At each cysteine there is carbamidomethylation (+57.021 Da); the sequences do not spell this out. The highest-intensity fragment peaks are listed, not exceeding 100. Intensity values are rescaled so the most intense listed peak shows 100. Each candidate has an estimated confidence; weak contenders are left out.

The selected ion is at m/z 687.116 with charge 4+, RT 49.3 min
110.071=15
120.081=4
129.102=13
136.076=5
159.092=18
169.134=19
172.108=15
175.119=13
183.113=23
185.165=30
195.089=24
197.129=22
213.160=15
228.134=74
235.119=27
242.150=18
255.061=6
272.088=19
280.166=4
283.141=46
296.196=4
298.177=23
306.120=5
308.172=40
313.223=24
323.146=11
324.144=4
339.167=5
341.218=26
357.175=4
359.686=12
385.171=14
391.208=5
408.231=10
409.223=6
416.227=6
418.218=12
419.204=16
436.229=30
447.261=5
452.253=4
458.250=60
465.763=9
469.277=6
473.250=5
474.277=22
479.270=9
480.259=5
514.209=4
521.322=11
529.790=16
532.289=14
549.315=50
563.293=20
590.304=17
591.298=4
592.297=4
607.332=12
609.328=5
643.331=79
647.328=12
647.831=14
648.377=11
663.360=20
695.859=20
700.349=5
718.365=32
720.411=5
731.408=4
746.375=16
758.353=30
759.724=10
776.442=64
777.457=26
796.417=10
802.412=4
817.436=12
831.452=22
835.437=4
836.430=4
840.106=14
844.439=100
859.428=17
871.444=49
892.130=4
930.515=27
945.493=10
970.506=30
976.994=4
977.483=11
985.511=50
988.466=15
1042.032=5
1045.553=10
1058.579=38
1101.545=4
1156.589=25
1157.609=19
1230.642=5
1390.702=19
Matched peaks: y1 +R 175.119, y3 +PW 458.250, y5 +GQ 643.331, y6 +D 758.353, y7 +L 871.444, y7^2 436.229, y8 +V 970.506, y9 +W 1156.589, y10^2 +H 647.328, y11 +P 1390.702, y11^2 695.859, y12^2 +T 746.375, y14^2 +PV 844.439, y14^3 563.293, y17^2 +PGQ 985.511, y18^2 +I 1042.032, y20^3 +GH 759.724, y21^3 +Q 802.412, y22^3 +L 840.106, y24^3 +GV 892.130, b3 +AGV 228.134, b4 +L 341.218, b5 +Q 469.277, b7 +GH 663.360, b8 +I 776.442, b10 +PG 930.515, b10^2 465.763, b11 +Q 1058.579, b11^2 529.790, y14-18^2 835.437, y17-17^2 976.994, b5-17 452.253, a4 313.223, internal PV-28 169.134, internal VL-28 185.165, internal GH 195.089, internal PV 197.129, internal VL 213.160, internal PH 235.119, internal LQ 242.150, internal PVT-18 280.166, internal PGQ 283.141, internal PVT 298.177, internal GHI 308.172, internal QGH 323.146, internal HW 324.144, internal PVTPH 532.289, internal PVTPHW 718.365, Imm-H 110.071, Imm-W 159.092, y10^2 13C 647.831
Candidates, best first:
1. AGVLQGHIPGQPVTPHWVLDGQPWR - 0.99
Calculated monoisotopic mass: 2744.4299 Da; Share of listed intensity explained: 71%; Source protein: Disintegrin and metalloproteinase domain-containing protein 33 (ADAM33, Q9BZ11); Precursor neutral mass: 2744.435 Da; Order not shown by the fragments: G2-V3, G6-H7, P9-G10, P12-V13, G21-Q22, P23-W24

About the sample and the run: The sample derives from Homo sapiens. Fragmented by HCD.